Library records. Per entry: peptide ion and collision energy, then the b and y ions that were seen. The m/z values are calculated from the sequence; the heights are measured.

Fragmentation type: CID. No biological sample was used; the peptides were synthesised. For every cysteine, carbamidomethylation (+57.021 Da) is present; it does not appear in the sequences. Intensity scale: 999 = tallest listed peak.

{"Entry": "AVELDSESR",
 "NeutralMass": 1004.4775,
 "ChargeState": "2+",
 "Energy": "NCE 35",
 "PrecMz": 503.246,
 "moz": [171.113, 175.119, 262.151, 300.155, 391.194, 413.239, 418.193, 467.727, 478.226, 528.266, 593.253, 615.298, 706.337, 744.341, 831.373, 835.379],
 "RelativeIntensity": [250, 20, 120, 220, 90, 220, 310, 40, 220, 130, 529, 40, 569, 50, 20, 999],
 "ann": ["b2", "y1", "y2", "b3", "y3", "b4", "y7++", "y8++", "y4", "b5", "y5", "b6", "y6", "b7", "b8", "y7"]}

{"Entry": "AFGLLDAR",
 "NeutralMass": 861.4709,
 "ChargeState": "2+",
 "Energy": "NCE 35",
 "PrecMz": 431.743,
 "moz": [219.113, 246.156, 276.134, 322.690, 361.183, 389.218, 396.224, 474.267, 502.302, 587.351, 617.329, 644.373],
 "RelativeIntensity": [260, 110, 110, 20, 400, 290, 90, 649, 140, 80, 60, 999],
 "ann": ["b2", "y2", "b3", "y6++", "y3", "b4", "y7++", "y4", "b5", "y5", "b6", "y6"]}

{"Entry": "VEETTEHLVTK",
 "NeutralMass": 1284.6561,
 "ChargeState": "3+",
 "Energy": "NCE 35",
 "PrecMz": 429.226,
 "moz": [147.113, 229.118, 230.660, 248.160, 299.190, 347.229, 358.161, 363.711, 413.682, 414.235, 460.313, 464.759, 470.225, 519.759, 529.280, 570.283, 593.801, 597.372, 726.414, 827.462],
 "RelativeIntensity": [10, 290, 10, 30, 30, 30, 20, 10, 10, 50, 30, 150, 20, 549, 999, 20, 450, 30, 20, 20],
 "ann": ["y1", "b2", "y4++", "y2", "y5++", "y3", "b3", "y6++", "b7++", "y7++", "y4", "y8++", "b8++", "b9++", "y9++", "b10++", "y10++", "y5", "y6", "y7"]}

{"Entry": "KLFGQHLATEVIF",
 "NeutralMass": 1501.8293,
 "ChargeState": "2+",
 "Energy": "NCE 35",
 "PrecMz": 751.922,
 "moz": [279.170, 563.306, 612.840, 669.382, 711.394, 824.478, 895.515, 929.509, 996.562, 1125.605, 1224.674],
 "RelativeIntensity": [20, 120, 719, 999, 20, 30, 40, 10, 20, 30, 70],
 "ann": ["y2", "b10++", "b11++", "b12++", "b6", "b7", "b8", "y8", "b9", "b10", "b11"]}

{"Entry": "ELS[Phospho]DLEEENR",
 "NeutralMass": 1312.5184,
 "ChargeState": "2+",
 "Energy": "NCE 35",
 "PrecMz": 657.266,
 "moz": [243.134, 289.162, 338.648, 395.190, 410.132, 418.204, 525.159, 536.203, 547.247, 638.243, 676.290, 767.286, 789.374, 896.328, 904.401, 1025.371, 1071.399, 1139.414],
 "RelativeIntensity": [70, 270, 60, 20, 80, 490, 190, 80, 999, 80, 739, 40, 160, 30, 50, 30, 140, 30],
 "ann": ["b2", "y2", "y5++", "y6++", "b3", "y3", "b4", "y8++", "y4", "b5", "y5", "b6", "y6", "b7", "y7", "b8", "y8", "b9"]}

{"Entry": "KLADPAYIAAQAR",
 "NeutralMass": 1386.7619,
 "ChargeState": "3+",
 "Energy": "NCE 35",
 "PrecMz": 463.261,
 "moz": [157.115, 175.119, 187.611, 223.130, 242.186, 246.156, 258.648, 263.155, 298.674, 313.223, 315.190, 374.215, 380.205, 396.722, 428.250, 432.240, 436.747, 445.252, 472.266, 480.767, 507.785, 516.289, 525.303, 538.280, 571.814, 573.799, 596.340, 607.332, 629.373, 630.341, 759.404, 792.436, 872.488, 943.525, 960.526],
 "RelativeIntensity": [20, 60, 20, 30, 50, 100, 200, 20, 40, 40, 330, 220, 270, 210, 110, 50, 699, 789, 979, 30, 230, 999, 30, 30, 110, 80, 180, 120, 290, 180, 430, 30, 140, 20, 30],
 "ann": ["b3++", "y1", "y3++", "y4++", "b2", "y2", "y5++", "b5++", "b6++", "b3", "y6++", "y3", "b7++", "y7++", "b4", "y8++", "b8++", "y4", "b9++", "y9++", "b10++", "y5", "b5", "y10++", "b11++", "y11++", "b6", "b12++", "y6", "y12++", "b7", "y7", "b8", "b9", "y9"]}

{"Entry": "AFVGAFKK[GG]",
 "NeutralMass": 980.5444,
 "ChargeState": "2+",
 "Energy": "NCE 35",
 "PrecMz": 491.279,
 "moz": [219.113, 261.156, 318.181, 332.692, 361.205, 375.203, 382.227, 389.251, 446.240, 455.761, 536.319, 593.308, 607.356, 664.378, 721.403, 763.446],
 "RelativeIntensity": [490, 160, 220, 10, 20, 70, 529, 80, 230, 90, 330, 110, 200, 999, 110, 519],
 "ann": ["b2", "y1", "b3", "y5++", "b7++", "b4", "y6++", "y2", "b5", "y7++", "y3", "b6", "y4", "y5", "b7", "y6"]}